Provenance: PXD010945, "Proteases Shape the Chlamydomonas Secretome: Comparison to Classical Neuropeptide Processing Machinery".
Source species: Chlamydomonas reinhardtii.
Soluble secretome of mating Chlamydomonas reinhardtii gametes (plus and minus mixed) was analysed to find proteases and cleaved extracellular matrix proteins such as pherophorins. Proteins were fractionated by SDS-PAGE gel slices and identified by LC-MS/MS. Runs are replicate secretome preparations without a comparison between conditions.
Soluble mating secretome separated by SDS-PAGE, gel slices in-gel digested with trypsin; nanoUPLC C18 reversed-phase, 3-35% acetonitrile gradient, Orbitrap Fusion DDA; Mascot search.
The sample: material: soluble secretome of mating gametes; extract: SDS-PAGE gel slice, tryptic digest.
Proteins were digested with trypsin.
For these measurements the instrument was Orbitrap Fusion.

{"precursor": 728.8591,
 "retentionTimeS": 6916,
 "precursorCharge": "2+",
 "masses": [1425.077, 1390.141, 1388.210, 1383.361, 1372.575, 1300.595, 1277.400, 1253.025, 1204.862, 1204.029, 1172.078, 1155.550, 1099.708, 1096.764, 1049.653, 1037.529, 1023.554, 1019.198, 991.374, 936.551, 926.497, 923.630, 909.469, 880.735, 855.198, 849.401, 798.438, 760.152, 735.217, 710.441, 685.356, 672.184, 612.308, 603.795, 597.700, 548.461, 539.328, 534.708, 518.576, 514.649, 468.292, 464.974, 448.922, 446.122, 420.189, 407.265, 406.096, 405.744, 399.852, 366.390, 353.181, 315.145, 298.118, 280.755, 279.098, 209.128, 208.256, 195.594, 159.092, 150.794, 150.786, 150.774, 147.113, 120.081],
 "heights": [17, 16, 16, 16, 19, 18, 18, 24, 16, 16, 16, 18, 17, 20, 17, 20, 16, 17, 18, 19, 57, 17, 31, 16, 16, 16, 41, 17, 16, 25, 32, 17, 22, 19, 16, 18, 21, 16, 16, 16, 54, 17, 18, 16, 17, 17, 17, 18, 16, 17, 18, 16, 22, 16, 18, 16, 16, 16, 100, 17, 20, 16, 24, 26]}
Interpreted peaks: 147.113 y1+ | 407.265 y3+ | 685.356 y5+ | 798.438 y6+ | 926.497 y7+ | 909.469 y7-NH3+ | 1037.529 y8-NH3+ | 612.308 y9-NH3++ | 120.081 F immonium | 159.092 W immonium
Assignment: DTWQQLYDFIK (prob. 0.99)
Monoisotopic mass: 1455.7034 Da
Share of listed intensity explained: 27%
Cleavages seen: 5 of 10
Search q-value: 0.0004
Source protein: Defective in cullin neddylation protein (CHLRE_12g487400v5, A0A2K3D2D4)
Protein positions: 218-228
Protein's organism: Chlamydomonas reinhardtii
Stretches of unproven order: D1-Q4, Y7-D8, F9-I10